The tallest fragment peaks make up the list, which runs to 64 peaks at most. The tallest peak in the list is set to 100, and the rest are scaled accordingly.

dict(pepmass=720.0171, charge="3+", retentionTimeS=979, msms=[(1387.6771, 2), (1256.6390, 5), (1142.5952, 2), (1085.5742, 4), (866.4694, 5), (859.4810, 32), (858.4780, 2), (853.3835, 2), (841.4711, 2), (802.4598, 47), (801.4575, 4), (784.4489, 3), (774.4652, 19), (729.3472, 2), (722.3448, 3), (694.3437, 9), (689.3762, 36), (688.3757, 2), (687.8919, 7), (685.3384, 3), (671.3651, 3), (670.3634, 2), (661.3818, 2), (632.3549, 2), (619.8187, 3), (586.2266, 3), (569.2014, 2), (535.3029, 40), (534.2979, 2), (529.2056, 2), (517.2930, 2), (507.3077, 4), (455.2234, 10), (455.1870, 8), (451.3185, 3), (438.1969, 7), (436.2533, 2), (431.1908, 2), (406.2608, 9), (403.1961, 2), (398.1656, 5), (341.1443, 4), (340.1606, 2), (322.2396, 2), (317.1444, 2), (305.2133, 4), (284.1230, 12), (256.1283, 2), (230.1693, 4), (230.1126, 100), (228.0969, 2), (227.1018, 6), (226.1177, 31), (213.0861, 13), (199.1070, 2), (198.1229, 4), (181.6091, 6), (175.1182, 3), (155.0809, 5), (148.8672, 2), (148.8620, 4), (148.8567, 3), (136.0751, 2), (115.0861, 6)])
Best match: (tmtpro)-TEPGIGPEGNMSTGAPQPN [high]
Modifications: a TMTpro tag on the N-terminus
Elemental formula: C84[13C]7H145N23[15N]2O33S
Mass error: -1.8 ppm
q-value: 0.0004
Protein match: AT-rich interactive domain-containing protein 1A (ARID1A, O14497)
Residues: 1290-1308
Species: Homo sapiens
Measured neutral mass: 2157.029 Da
Termini: one end was not made by the enzyme
Stretches of unproven order: P7-E8, S12-A15, P16-Q17, P18-N19
Marked peaks: 230.1126: y2, 455.2234: y4, 406.2608: b1, 535.3029: b2, 632.3549: b3, 689.3762: b4, 802.4598: b5, 859.4810: b6, 1085.5742: b8, 1142.5952: b9, 1256.6390: b10, 1387.6771: b11, 213.0861: y2-NH3, 340.1606: y3-H2O, 341.1443: y3-NH3, 438.1969: y4-NH3, 517.2930: b2-H2O, 671.3651: b4-H2O, 784.4489: b5-H2O, 841.4711: b6-H2O, 507.3077: a2, 661.3818: a4, 774.4652: a5, 155.0809: internal-PG, 198.1229: internal-PQ-CO, 199.1070: internal-EP-CO, 226.1177: internal-PQ, 227.1018: internal-EP, 284.1230: internal-EPG, 317.1444: internal-STGA, 398.1656: internal-PEGN, 529.2056: internal-PEGNM, 305.2133: whole tag

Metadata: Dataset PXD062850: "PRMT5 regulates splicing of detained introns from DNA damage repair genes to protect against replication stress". The specimen is from Homo sapiens. The study asks why Merkel cell carcinoma cells are sensitive to PRMT5 inhibition. Cells were treated with a PRMT5 inhibitor for 4, 8 or 12 days and profiled by multiplexed TMT proteomics, alongside CRISPR screening and transcriptome analysis of detained intron splicing. Recorded for this sample: material: Merkel cell carcinoma cells. Enzyme: trypsin. The peptide ions were fragmented by HCD; the mass spectrometer was Orbitrap Eclipse.